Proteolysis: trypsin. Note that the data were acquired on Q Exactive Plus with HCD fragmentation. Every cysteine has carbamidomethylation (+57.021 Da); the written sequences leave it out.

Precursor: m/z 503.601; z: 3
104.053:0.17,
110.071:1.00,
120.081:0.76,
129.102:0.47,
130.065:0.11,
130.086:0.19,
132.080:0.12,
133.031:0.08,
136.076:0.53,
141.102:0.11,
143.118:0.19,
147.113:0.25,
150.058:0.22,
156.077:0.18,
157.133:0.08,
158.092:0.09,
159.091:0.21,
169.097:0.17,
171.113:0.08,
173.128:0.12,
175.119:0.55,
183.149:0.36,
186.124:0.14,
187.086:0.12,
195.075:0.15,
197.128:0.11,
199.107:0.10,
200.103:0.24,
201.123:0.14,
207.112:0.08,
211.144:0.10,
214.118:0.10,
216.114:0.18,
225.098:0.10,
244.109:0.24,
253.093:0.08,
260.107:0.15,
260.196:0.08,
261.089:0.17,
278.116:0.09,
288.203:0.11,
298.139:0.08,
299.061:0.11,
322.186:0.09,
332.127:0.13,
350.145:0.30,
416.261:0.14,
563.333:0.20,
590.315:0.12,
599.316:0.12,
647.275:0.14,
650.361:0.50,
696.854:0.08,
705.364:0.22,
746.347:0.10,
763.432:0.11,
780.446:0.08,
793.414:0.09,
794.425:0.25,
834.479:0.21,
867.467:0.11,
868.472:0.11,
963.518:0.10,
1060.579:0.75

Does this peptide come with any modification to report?
None.

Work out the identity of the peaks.
110.071 Imm-H | 120.081 Imm-F | 158.092 y1-NH3 | 173.128 internal LS-CO | 175.119 y1 | 197.128 b2 | 201.123 internal LS | 225.098 internal DH-CO | 253.093 internal DH | 288.203 y2 | 298.139 internal PEA | 350.145 internal PDH | 416.261 y3 | 563.333 y4 | 590.315 y10-H2O++ | 599.316 y10++ | 647.275 internal PDHPEA | 650.361 y5 | 696.854 y12-NH3++ | 705.364 y12++ | 746.347 b7 | 834.479 y7 | 963.518 y8 | 1060.579 y9

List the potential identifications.
1. VPDHPEALSFQIR (confidence 0.99)

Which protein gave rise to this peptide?
Phosphatidylinositol 3,4,5-trisphosphate-dependent Rac exchanger 1 protein (Prex1, Q69ZK0), residues 707 to 719.

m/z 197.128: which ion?
Peak at m/z 197.128, assigned b2: the first 2 residues (VP), charge 1+.

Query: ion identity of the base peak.
m/z 110.071 corresponds to Imm-H, i.e. the immonium ion of histidine.

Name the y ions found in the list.
y1, y2, y3, y4, y5, y7, y8, y9, y10 and y12.